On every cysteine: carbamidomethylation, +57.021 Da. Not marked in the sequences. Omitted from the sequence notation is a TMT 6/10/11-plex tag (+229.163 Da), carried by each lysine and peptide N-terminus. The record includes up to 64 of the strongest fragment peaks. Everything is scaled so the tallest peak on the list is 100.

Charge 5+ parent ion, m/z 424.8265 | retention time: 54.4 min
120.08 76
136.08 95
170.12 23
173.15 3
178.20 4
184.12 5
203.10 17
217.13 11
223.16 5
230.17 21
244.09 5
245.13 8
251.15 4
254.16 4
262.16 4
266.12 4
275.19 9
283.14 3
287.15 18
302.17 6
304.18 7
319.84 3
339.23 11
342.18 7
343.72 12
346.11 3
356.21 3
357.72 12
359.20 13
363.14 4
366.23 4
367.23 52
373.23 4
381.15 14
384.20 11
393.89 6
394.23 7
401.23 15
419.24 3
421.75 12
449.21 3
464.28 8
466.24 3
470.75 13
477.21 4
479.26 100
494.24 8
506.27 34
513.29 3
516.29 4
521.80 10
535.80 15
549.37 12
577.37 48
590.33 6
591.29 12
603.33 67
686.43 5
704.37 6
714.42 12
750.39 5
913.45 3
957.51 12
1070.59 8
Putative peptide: HPLHQDLHYFPFRPS (confidence 0.99)
Modified residues: only the fixed ones
Elemental formula: C98[13C]4H143N26[15N]O23
Theoretical neutral mass: 2119.0955 Da
Explained intensity: 82%
Backbone bonds with an ion: 13 of 14
Protein: Phytanoyl-CoA dioxygenase, peroxisomal (Phyh, O35386)
Position in protein: 172-186
Protein's organism: Mus musculus
Measured neutral mass: 2119.096 Da
Termini: one end was not made by the enzyme
Interpreted peaks: {"479.26": "b6++", "136.08": "immonium Y", "120.08": "immonium F", "603.33": "y5", "367.23": "b1", "577.37": "b3", "506.27": "y4", "230.17": "cleaved tag", "203.10": "y2", "401.23": "int PFR", "535.80": "b7++", "381.15": "int HQD", "359.20": "y3", "470.75": "b6-NH3++", "591.29": "int PLHQD", "957.51": "b6", "549.37": "a3", "714.42": "b4", "357.72": "b4++", "421.75": "b5++", "339.23": "a1", "1070.59": "b7", "494.24": "int LHQD", "464.28": "b2", "245.13": "y4-NH3++", "342.18": "y3-NH3", "304.18": "int FR", "704.37": "int PLHQDL", "302.17": "y5++", "184.12": "b1++", "750.39": "y6", "244.09": "int QD", "686.43": "a4", "223.16": "int LH-CO", "266.12": "int HQ", "251.15": "int LH", "254.16": "int RP", "319.84": "b6+++", "913.45": "y7"}

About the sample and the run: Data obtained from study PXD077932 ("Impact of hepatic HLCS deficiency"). Sample organism: Mus musculus. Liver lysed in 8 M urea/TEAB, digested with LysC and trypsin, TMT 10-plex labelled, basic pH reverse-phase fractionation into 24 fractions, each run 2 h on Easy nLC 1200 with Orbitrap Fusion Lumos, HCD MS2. Proteolytic enzyme: trypsin. Peptides were fragmented with HCD and the spectra were recorded on Orbitrap Fusion Lumos.